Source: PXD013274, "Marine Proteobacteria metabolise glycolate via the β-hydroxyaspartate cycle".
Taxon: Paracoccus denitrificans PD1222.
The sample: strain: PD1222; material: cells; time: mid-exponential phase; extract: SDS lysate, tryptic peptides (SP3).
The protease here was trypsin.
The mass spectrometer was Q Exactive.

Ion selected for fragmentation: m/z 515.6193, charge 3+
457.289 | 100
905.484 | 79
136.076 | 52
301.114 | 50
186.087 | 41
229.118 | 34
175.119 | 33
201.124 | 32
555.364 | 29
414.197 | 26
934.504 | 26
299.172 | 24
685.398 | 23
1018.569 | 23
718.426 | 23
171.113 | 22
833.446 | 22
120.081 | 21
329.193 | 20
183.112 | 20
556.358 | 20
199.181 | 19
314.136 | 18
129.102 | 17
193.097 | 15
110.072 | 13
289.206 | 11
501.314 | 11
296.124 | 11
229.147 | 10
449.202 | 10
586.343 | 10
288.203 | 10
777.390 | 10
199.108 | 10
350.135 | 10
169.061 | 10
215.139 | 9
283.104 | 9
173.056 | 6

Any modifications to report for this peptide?
No modifications to list.

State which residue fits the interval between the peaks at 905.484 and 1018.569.
Difference 113.085, in line with leucine or isoleucine (L/I) (residue mass 113.084).

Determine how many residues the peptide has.
A total of 14 residues.

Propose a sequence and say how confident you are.
IDGQLIGYEVPGRK
Confidence: very high, 99%

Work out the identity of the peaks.
457.289 -> y4 | 229.147 -> y4 2+ | 556.358 -> y5 | 685.398 -> y6 | 905.484 -> y8 | 1018.569 -> y9 | 229.118 -> b2 | 414.197 -> b4 | 129.102 -> y1-H2O | 201.124 -> a2 | 171.113 -> IG internal | 173.056 -> DG internal | 186.087 -> GQ internal | 299.172 -> GQL internal | 301.114 -> DGQ internal | 350.135 -> GYE internal | 449.202 -> GYEV internal | 136.076 -> imm(Y)

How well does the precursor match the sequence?
The mass error is +0.1 ppm, as the calculated m/z is 515.6192.

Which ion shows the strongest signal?
The peak at m/z 457.289 belongs to y4, i.e. the last 4 residues (PGRK), charge 1+.